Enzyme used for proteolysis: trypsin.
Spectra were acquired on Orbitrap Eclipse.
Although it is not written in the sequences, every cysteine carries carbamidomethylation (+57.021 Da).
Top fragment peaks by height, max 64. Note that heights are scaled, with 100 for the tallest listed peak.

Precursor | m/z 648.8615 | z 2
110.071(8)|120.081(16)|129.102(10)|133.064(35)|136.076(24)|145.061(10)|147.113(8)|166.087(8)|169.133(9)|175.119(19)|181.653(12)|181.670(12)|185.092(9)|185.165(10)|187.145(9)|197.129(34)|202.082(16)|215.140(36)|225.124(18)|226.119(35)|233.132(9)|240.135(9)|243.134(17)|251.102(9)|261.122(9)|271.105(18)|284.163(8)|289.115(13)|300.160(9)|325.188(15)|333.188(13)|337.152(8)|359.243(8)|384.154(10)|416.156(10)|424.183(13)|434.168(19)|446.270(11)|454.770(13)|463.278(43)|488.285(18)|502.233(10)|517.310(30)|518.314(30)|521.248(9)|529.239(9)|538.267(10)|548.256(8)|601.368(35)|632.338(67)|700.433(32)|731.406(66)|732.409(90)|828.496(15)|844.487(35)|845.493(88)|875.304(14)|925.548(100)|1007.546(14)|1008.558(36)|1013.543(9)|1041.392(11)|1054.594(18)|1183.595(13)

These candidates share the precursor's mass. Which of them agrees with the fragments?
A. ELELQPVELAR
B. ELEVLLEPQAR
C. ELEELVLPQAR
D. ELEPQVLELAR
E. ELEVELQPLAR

Best fit: D
Compare the matched b and y ions: 7 for A, 5 for B, 5 for C, 10 for D and 6 for E.

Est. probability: 0.99
Fragment ions: y8 925.548; y8(2+) 463.278; a2 215.140; y5 601.368; y6 700.433; y1 175.119; y9 1054.594; y4 488.285; b2-18 225.124; b2 243.134; int. PQV 325.188; y7 828.496; y8-17(2+) 454.770; y3 359.243